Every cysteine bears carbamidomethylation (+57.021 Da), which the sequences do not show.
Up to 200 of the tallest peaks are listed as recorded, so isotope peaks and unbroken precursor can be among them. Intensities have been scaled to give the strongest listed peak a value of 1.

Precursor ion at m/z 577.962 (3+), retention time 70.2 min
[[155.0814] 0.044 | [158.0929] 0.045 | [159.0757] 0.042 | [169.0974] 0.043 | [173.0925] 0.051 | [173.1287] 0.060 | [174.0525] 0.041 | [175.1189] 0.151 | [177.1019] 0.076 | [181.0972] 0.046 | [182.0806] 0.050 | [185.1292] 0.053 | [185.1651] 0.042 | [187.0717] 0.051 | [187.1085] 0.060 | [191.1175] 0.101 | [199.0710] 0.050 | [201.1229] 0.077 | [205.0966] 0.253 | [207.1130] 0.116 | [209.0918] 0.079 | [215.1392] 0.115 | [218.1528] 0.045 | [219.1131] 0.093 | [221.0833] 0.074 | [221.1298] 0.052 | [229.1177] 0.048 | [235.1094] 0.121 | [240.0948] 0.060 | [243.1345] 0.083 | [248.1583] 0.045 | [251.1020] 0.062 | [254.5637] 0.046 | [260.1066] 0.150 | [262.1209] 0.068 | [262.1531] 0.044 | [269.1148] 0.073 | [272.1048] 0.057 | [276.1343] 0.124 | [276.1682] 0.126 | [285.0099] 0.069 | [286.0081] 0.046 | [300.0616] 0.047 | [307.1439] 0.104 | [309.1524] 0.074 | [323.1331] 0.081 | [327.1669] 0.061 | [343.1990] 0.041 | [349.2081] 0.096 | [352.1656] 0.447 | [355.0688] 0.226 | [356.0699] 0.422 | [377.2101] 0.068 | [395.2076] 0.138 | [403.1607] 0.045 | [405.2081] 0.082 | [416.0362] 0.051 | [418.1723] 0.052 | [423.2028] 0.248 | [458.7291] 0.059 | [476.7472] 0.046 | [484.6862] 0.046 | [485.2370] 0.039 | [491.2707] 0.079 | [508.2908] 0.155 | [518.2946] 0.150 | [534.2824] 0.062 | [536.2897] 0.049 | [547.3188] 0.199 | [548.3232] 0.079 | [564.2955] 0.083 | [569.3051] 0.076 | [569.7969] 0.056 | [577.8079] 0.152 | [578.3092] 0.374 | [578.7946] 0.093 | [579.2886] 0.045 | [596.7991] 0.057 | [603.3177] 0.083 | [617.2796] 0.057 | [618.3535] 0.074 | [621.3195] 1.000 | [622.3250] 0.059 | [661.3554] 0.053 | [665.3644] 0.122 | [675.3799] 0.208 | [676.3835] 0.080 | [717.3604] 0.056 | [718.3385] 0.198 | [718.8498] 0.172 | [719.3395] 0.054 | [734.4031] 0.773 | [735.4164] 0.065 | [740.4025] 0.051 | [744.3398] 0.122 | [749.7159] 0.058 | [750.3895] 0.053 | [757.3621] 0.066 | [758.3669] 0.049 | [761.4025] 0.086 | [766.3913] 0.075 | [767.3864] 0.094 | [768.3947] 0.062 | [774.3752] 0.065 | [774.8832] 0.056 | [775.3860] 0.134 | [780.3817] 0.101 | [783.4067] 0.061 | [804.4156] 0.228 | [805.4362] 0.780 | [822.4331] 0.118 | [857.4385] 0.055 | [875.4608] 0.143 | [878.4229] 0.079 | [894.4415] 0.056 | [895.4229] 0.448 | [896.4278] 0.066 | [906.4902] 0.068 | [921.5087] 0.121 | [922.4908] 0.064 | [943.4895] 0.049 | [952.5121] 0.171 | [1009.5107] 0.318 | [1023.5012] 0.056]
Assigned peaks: y1-NH3 (158.0929), b2 (159.0757), y1 (175.1189), a3 (262.1209), b3-H2O (272.1048), y2 (276.1682), y3 (377.2101), b4 (418.1723), y5 (547.3188), y5 isotope (548.3232), y6 (618.3535), y7 (675.3799), y7 isotope (676.3835), b7 (744.3398), y8 (804.4156), y9-H2O (857.4385), y9 (875.4608)
Match: ASMQPTQIAEGAGITTR
Confidence: 90%
Elemental formula: C71H122N22O26S; Order not fixed by the main ion series: A1-S2, M3-Q4, P5-Q7, G13-I14

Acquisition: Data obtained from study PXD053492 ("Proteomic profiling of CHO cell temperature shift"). The sample is from Cricetulus griseus. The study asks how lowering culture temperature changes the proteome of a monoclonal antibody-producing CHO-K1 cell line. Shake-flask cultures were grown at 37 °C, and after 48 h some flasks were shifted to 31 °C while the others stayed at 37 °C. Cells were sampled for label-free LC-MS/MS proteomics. Digest: trypsin. The spectra come from Orbitrap Eclipse, and fragmentation was by HCD.